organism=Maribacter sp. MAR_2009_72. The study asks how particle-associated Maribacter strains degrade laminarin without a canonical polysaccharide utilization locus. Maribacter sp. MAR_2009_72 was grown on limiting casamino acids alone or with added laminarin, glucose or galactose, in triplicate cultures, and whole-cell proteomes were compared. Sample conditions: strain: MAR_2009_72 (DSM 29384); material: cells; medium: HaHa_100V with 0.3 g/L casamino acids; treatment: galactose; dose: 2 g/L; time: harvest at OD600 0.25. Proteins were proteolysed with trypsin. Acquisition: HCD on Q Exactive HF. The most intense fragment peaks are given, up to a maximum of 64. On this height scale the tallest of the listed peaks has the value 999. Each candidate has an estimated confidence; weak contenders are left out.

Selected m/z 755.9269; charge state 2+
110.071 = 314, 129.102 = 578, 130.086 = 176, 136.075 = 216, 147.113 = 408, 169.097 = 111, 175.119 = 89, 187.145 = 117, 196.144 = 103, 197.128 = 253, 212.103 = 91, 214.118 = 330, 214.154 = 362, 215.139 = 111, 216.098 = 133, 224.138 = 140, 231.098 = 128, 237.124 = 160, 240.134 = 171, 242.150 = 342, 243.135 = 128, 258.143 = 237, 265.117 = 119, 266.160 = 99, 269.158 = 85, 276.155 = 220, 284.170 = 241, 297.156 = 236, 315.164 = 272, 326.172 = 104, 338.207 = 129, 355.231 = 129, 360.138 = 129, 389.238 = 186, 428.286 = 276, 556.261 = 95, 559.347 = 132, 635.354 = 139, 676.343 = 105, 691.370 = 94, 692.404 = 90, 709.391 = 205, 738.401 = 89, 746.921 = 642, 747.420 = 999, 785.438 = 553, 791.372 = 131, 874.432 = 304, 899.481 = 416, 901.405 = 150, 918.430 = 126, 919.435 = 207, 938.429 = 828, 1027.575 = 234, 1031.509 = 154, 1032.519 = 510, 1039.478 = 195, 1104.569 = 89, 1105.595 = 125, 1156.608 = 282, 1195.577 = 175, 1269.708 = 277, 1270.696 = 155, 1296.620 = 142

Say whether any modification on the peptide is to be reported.
The answer is no.

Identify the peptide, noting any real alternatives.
{"QLLEKNPEGILEK": "99%"}

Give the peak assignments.
y1-H2O (129.102), y1-NH3 (130.086), y1 (147.113), int. NP (212.103), a2 (214.154), int. LE-CO (215.139), b2-H2O (224.138), b2 (242.150), int. LE (243.135), y2-H2O (258.143), y2 (276.155), b3-NH3 (338.207), b3 (355.231), y3 (389.238), y5 (559.347), y11 2+ (635.354), b6-NH3 (709.391), parent-H2O 2+ (746.921), parent-H2O 2+ isotope (747.420), y7 (785.438), y8 (899.481), y9 (1027.575), b10-NH3 (1105.595), y10 (1156.608), y11 (1269.708)

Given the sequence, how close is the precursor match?
Theoretical m/z 755.9274; mass error -0.7 ppm.

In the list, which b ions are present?
b2 and b3.